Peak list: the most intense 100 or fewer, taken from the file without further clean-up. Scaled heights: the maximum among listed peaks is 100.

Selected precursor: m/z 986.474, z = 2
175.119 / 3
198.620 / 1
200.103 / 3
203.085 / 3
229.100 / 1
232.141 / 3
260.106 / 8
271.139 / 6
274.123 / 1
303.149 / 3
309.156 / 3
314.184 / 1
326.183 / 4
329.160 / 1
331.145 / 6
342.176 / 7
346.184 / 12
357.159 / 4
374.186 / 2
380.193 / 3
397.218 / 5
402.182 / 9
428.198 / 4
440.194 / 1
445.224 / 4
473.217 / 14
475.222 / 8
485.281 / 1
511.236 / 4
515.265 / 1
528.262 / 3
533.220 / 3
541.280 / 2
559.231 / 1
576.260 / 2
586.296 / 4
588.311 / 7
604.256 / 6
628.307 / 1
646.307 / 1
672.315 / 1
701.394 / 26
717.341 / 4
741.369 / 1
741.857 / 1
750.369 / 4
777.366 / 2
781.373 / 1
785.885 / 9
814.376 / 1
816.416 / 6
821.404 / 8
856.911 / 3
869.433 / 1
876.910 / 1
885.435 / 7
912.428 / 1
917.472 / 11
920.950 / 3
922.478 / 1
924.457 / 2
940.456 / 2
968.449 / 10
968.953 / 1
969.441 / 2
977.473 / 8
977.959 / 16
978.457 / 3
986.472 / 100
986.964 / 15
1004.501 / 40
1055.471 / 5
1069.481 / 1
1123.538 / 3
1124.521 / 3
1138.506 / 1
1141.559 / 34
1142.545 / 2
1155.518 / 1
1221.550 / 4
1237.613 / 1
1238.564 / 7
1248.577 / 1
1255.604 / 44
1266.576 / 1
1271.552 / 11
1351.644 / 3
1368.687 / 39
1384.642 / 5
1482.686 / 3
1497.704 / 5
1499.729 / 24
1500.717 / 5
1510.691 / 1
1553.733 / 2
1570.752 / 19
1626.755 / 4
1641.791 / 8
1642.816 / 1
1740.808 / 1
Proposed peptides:
- MAGAAAMLNHSTDLLENGR (99%)
Formula: C80H134N26O28S2
Calculated mass: 1970.9302 Da
Share of listed intensity explained: 85%
Backbone bonds with an ion: 18 of 18
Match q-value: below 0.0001
Protein match: Alpha-galactosidase (SMACR_05810, A0A8S8ZLT1)
Protein positions: 772-790
Taxon: Sordaria macrospora
Order taken from the database: none
Interpreted peaks: 175.119 (y1) | 232.141 (y2) | 346.184 (y3) | 475.222 (y4) | 588.311 (y5) | 701.394 (y6) | 816.416 (y7) | 917.472 (y8) | 1004.501 (y9) | 1141.559 (y10) | 1255.604 (y11) | 628.307 (y11^2) | 1368.687 (y12) | 1499.729 (y13) | 750.369 (y13^2) | 1570.752 (y14) | 785.885 (y14^2) | 1641.791 (y15) | 821.404 (y15^2) | 885.435 (y17^2) | 920.950 (y18^2) | 203.085 (b2) | 260.106 (b3) | 331.145 (b4) | 402.182 (b5) | 473.217 (b6) | 604.256 (b7) | 717.341 (b8) | 968.449 (b10) | 1055.471 (b11) | 1271.552 (b13) | 1384.642 (b14) | 1497.704 (b15) | 1626.755 (b16) | 1740.808 (b17) | 329.160 (y3-NH3) | 1123.538 (y10-H2O) | 1124.521 (y10-NH3) | 1238.564 (y11-NH3) | 1351.644 (y12-NH3) | 1482.686 (y13-NH3) | 741.369 (y13-H2O^2) | 741.857 (y13-NH3^2) | 1553.733 (y14-NH3) | 777.366 (y14-NH3^2) | 876.910 (y17-NH3^2) | 912.428 (y18-NH3^2) | 1138.506 (b12-H2O) | 303.149 (a4) | 374.186 (a5) | 445.224 (a6) | 576.260 (a7) | 940.456 (a10) | 977.473 (prec-H2O^2) | 977.959 (prec-NH3^2) | 986.472 (prec^2) | 200.103 (int AGA) | 271.139 (int AGAA) | 274.123 (int AAM) | 978.457 (prec-NH3^2+i)

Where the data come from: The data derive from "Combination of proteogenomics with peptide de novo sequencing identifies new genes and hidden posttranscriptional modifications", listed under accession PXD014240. Taxon: Sordaria macrospora. The sample: strain: R19027 (wild type); genotype: wild type; genome: PRJNA391581; material: mycelium; time: 7 days; medium: BMM liquid medium; method: trypsin digestion, pH 8. Proteins were cut into peptides with trypsin.